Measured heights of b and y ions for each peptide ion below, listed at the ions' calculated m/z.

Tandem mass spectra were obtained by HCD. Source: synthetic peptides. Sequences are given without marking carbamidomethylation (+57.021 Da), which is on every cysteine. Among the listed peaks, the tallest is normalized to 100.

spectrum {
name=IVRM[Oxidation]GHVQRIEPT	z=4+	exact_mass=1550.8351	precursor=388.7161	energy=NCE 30
	120.07: 12.8 y1
	213.16: 3.0 b2
	217.12: 16.8 y2
	355.69: 19.3 b6^2
	365.21: 31.2 b9^3
	369.26: 1.6 b3
	402.90: 11.1 b10^3
	405.23: 4.3 b7^2
	445.92: 100.0 b11^3
	447.23: 1.4 y11^3
	469.26: 2.4 b8^2
	478.27: 7.8 b12^3
	480.26: 5.3 y12^3
	516.30: 3.1 b4
	547.31: 9.5 b9^2
	573.32: 2.5 b5
	668.37: 3.4 b11^2
	710.38: 4.8 b6
	743.40: 2.2 y6
}

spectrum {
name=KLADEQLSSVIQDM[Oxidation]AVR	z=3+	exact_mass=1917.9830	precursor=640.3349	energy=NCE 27
	175.12: 20.2 y1
	274.19: 7.6 y2
	343.18: 10.5 b6^2
	345.22: 4.3 y3
	368.18: 12.3 y6^2
	399.72: 10.1 b7^2
	424.72: 32.4 y7^2
	443.24: 3.8 b8^2
	492.26: 15.7 y4
	536.29: 4.6 b10^2
	607.29: 51.2 y5
	685.35: 30.3 b6
	735.35: 100.0 y6
	787.89: 25.1 b14^2
	798.44: 19.4 b7
	848.43: 68.1 y7
	885.47: 9.9 b8
	947.50: 12.6 y8
	972.50: 32.6 b9
	1034.53: 17.7 y9
	1071.57: 61.9 b10
	1121.56: 3.0 y10
	1184.65: 11.8 b11
}

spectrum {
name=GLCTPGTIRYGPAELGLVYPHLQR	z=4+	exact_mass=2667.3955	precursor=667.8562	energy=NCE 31
	171.11: 23.1 b2
	175.12: 9.7 y1
	277.16: 14.6 y4^2
	303.18: 3.7 y2
	325.69: 34.6 y5^2
	331.14: 23.2 b3
	407.22: 18.0 y6^2
	416.26: 6.8 y3
	432.19: 4.1 b4
	456.76: 4.6 y7^2
	513.30: 4.0 y8^2
	541.81: 5.8 y9^2
	553.32: 10.1 y4
	650.37: 100.0 y5
	695.05: 1.1 y18^3
	714.06: 1.5 y19^3
	737.36: 5.2 b14^2
	746.41: 23.5 y20^3
	746.92: 1.3 y13^2
	780.09: 3.8 y21^3
	789.42: 2.4 b22^3
	793.90: 1.7 b15^2
	813.44: 54.1 y6
	822.41: 3.2 b16^2
	833.44: 3.3 y22^3
	878.96: 1.1 b17^2
	912.51: 29.4 y7
	991.55: 3.9 y17^2
	1025.59: 6.4 y8
	1058.55: 2.4 b20^2
	1070.59: 4.6 y19^2
	1082.61: 19.0 y9
	1119.11: 16.9 y20^2
	1195.69: 2.9 y10
}

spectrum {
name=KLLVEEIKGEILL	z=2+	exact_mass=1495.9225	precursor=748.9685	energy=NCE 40
	132.10: 19.4 y1
	242.19: 100.0 b2
	245.19: 63.1 y2
	355.27: 79.6 b3
	454.34: 47.0 b4
	505.82: 10.0 b9^2
	570.34: 28.1 b10^2
	583.38: 23.5 b5
	626.88: 4.5 b11^2
	672.43: 42.9 y6
	712.42: 60.4 b6
	825.51: 71.4 b7
	953.60: 8.7 b8
	1010.62: 10.2 b9
	1043.60: 4.8 y9
	1139.67: 23.5 b10
	1252.75: 7.6 b11
	1255.75: 2.7 y11
}

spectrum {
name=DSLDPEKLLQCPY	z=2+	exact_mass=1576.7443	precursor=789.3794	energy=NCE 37
	182.08: 4.0 y1
	203.07: 11.6 b2
	279.13: 100.0 y2
	316.15: 4.3 b3
	431.18: 6.4 b4
	439.16: 16.0 y3
	528.23: 1.3 b5
	567.22: 0.8 y4
	574.29: 0.5 y9^2
	650.32: 0.3 b11^2
	657.27: 2.2 b6
	680.31: 0.3 y5
	785.37: 1.8 b7
	793.39: 0.3 y6
	898.45: 7.5 b8
	921.49: 1.0 y7
	1011.54: 3.5 b9
	1050.53: 0.4 y8
	1139.59: 1.8 b10
	1147.58: 2.8 y9
	1262.61: 0.3 y10
	1299.62: 0.4 b11
}

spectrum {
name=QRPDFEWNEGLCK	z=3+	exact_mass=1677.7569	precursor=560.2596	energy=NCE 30
	147.11: 29.2 y1
	249.13: 4.7 b4^2
	285.17: 14.8 b2
	307.14: 37.9 y2
	322.66: 3.2 b5^2
	387.18: 5.0 b6^2
	420.23: 7.9 y3
	453.71: 4.6 y7^2
	477.25: 49.3 y4
	480.22: 19.0 b7^2
	497.25: 39.5 b4
	537.24: 4.1 b8^2
	606.29: 34.8 y5
	644.32: 37.7 b5
	720.33: 55.0 y6
	773.36: 100.0 b6
	775.86: 4.1 y12^2
	906.41: 29.8 y7
	959.44: 13.0 b7
}

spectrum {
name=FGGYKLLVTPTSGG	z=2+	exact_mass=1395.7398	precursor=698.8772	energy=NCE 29
	133.06: 6.5 y2
	205.10: 5.0 b2
	220.09: 27.4 y3
	262.12: 5.1 b3
	321.14: 9.6 y4
	390.23: 0.5 b7^2
	418.19: 100.0 y5
	425.18: 6.0 b4
	439.76: 0.8 b8^2
	490.28: 6.9 b9^2
	519.24: 44.1 y6
	538.81: 4.8 b10^2
	553.28: 6.4 b5
	589.33: 2.7 b11^2
	618.31: 2.4 y7
	666.36: 14.0 b6
	779.45: 22.1 b7
	878.51: 48.7 b8
	972.57: 2.9 y10
	979.56: 74.4 b9
	1076.61: 1.4 b10
	1177.66: 8.6 b11
	1192.66: 1.0 y12
	1249.68: 1.3 y13
}

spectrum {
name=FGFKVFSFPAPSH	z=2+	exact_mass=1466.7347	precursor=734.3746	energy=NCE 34
	156.08: 68.2 y1
	205.10: 8.3 b2
	243.11: 20.1 y2
	328.16: 0.3 y6^2
	340.16: 100.0 y3
	352.17: 8.3 b3
	411.20: 9.9 y4
	480.26: 8.2 b4
	480.75: 0.2 b8^2
	508.25: 44.1 y5
	529.28: 0.8 b9^2
	558.80: 3.5 y10^2
	579.33: 17.1 b5
	613.32: 0.5 b11^2
	632.33: 1.0 y11^2
	655.32: 8.7 y6
	660.84: 1.0 y12^2
	726.40: 6.2 b6
	742.35: 7.6 y7
	813.43: 4.8 b7
	889.42: 15.4 y8
	960.50: 7.6 b8
	988.49: 9.4 y9
	1057.55: 0.5 b9
	1116.58: 2.3 y10
	1128.59: 4.2 b10
	1312.67: 0.9 b12
}

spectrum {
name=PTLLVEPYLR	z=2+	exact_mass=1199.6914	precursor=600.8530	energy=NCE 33
	175.12: 36.9 y1
	199.11: 53.0 b2
	288.20: 10.5 y2
	312.19: 53.8 b3
	425.28: 27.4 b4
	451.27: 7.8 y3
	548.32: 66.9 y4
	677.36: 63.3 y5
	776.43: 100.0 y6
	889.51: 76.7 y7
	1002.60: 70.1 y8
	1103.65: 37.6 y9
}

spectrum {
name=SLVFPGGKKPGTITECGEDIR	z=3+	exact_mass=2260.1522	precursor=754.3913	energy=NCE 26
	175.12: 1.4 y1
	201.12: 23.0 b2
	288.20: 33.1 y2
	300.19: 43.7 b3
	403.23: 1.4 y3
	447.26: 9.1 b4
	589.29: 2.6 y5
	738.36: 3.2 y13^2
	749.32: 9.6 y6
	830.92: 2.9 y15^2
	859.43: 6.5 y16^2
	878.37: 4.1 y7
	907.96: 100.0 y17^2
	914.55: 1.9 b9
	979.41: 6.6 y8
	981.49: 20.6 y18^2
	987.49: 18.8 b19^2
	1031.03: 11.3 y19^2
	1347.62: 7.4 y12
}

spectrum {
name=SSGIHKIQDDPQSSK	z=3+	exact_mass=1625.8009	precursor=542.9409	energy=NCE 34
	147.11: 13.5 y1
	175.07: 15.3 b2
	225.12: 0.5 y4^2
	232.09: 9.3 b3
	234.14: 11.7 y2
	273.65: 11.0 y5^2
	321.18: 19.3 y3
	331.16: 0.5 y6^2
	345.18: 3.3 b4
	362.21: 0.7 b7^2
	426.24: 3.0 b8^2
	449.24: 3.8 y4
	452.70: 0.5 y8^2
	482.24: 7.4 b5
	483.75: 4.6 b9^2
	509.25: 0.9 y9^2
	541.27: 19.9 b10^2
	546.29: 100.0 y5
	573.29: 18.6 y10^2
	589.79: 2.0 b11^2
	610.33: 8.3 b6
	641.82: 65.1 y11^2
	653.82: 4.6 b12^2
	661.32: 15.3 y6
	697.34: 3.0 b13^2
	698.36: 6.1 y12^2
	723.41: 3.5 b7
	726.88: 28.2 y13^2
	770.39: 10.7 y14^2
	776.34: 18.6 y7
	851.47: 2.4 b8
	904.40: 11.5 y8
	966.50: 1.7 b9
	1017.48: 18.2 y9
	1081.53: 5.2 b10
	1145.58: 6.5 y10
}

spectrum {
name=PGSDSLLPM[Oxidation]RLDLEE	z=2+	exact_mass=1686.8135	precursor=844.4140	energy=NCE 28
	148.06: 2.4 y1
	155.08: 7.3 b2
	242.11: 9.6 b3
	277.10: 4.8 y2
	357.14: 52.5 b4
	390.19: 4.4 y3
	444.17: 11.1 b5
	505.21: 1.4 y4
	509.75: 0.8 y8^2
	535.77: 2.0 b10^2
	557.26: 23.6 b6
	566.29: 0.8 y9^2
	592.31: 4.3 b11^2
	649.82: 28.8 b12^2
	670.34: 54.6 b7
	706.37: 15.8 b13^2
	767.38: 1.8 y13^2
	767.39: 1.8 b8
	770.89: 33.3 b14^2
	774.40: 4.2 y6
	914.43: 1.1 b9
	921.43: 2.5 y7
	1018.49: 100.0 y8
	1070.53: 1.2 b10
	1131.57: 21.0 y9
	1183.61: 2.6 b11
	1244.66: 4.9 y10
	1298.64: 4.6 b12
	1331.69: 9.1 y11
	1411.72: 2.6 b13
	1446.71: 2.2 y12
	1533.75: 2.3 y13
	1540.77: 0.5 b14
	1590.77: 3.0 y14
}